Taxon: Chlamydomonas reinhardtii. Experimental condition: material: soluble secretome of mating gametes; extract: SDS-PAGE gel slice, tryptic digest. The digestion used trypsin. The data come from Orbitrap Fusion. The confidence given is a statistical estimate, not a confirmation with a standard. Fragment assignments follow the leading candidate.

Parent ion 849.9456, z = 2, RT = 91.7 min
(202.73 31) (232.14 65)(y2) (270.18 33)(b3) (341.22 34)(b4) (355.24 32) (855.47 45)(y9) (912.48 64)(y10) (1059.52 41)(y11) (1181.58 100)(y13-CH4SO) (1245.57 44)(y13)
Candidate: VGLALADM[+15.9949]GPGGDVVVGR (fairly confident)
Modifications: oxidation on M8
Chemical formula: C72H123N21O24S
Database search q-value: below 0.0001
Protein: Ketopantoate reductase N-terminal domain-containing protein (CHLRE_10g435850v5, A0A2K3DA63)
Location: 19-36
Taxon: Chlamydomonas reinhardtii
Stretches of unproven order: V1-L3, A6-D7, P10-V16, G17-R18